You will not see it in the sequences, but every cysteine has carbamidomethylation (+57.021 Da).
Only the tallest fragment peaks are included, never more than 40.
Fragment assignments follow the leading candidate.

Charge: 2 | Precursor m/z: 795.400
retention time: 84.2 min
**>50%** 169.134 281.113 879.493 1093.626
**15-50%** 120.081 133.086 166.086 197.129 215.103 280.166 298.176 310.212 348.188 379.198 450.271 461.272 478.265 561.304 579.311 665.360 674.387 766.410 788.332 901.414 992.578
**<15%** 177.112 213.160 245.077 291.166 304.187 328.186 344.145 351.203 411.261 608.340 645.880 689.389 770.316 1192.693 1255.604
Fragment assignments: 120.081 (immonium F); 166.086 (y_1); 245.077 (b_2); 281.113 (y_2); 344.145 (b_3); 689.389 (y_6); 770.316 (b_7-H2O); 788.332 (b_7); 901.414 (b_8)
Leading candidate: EDVLDSELPVLVDF
Match probability: 90%
Mods: none
Chemical formula: C72H112N14O26
Monoisotopic mass: 1588.7872 Da
Bond coverage: 6 of 13
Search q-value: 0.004
Protein: Thioredoxin (trxA, P52231)
Location: 14-27
Observed mass: 1588.785 Da
Order not shown by the fragments: E1-D2, L4-E7, P9-V12

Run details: Organism: Synechocystis sp. PCC 6803 substr. GT-I. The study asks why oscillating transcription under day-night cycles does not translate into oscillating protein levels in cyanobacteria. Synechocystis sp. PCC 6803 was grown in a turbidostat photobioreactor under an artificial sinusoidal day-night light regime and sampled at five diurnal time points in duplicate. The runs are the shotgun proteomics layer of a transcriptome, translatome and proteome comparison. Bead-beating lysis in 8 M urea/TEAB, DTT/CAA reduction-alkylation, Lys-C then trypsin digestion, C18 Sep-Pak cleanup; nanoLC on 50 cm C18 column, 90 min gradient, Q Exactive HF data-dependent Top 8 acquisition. Experimental condition: strain: PCC 6803 substrain GT-I; material: cells; medium: BG-11; setting: turbidostat photobioreactor, artificial day-night light regime, 7% CO2. Protease: trypsin. Instrument: Q Exactive HF, HCD.